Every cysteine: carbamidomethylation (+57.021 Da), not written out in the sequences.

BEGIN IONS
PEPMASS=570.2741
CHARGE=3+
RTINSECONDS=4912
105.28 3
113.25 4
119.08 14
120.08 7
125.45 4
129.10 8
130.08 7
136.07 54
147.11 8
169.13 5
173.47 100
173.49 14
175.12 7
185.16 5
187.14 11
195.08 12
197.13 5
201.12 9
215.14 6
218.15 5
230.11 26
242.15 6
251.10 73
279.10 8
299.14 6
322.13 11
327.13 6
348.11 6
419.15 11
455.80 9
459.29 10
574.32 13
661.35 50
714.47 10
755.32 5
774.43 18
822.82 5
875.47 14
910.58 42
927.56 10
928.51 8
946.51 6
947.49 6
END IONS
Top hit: DYSAYYATISDLQAK 99%
Mods: none | Molecular formula: C77H113N17O27 | Theoretical neutral mass: 1707.7992 Da | Precursor mass error: +0.8 ppm | Intensity explained: 56% | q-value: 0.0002 | Observed mass: 1707.800 Da | Order taken from the database: D1-Y2, S3-Y6, L12-Q13
Assignments:
147.11	y1
218.15	y2
459.29	y4
574.32	y5
661.35	y6
774.43	y7
875.47	y8
946.51	y9
279.10	b2
129.10	y1-H2O
130.08	y1-NH3
201.12	y2-NH3
928.51	y9-H2O
348.11	b3-H2O
419.15	b4-H2O
251.10	a2
187.14	TI-CO internal
197.13	TI-H2O internal
215.14	TI internal
242.15	LQ internal
299.14	YY-CO internal
322.13	YSA internal
327.13	YY internal
136.07	imm(Y)

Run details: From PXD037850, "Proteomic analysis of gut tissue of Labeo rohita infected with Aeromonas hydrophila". Sampled organism(s): Labeo rohita. Sample details: material: intestine tissue; treatment: vehicle (PBS injection); time: 48 hours post infection. Protease: trypsin. The mass spectrometer used was Orbitrap Fusion, with HCD as the fragmentation method.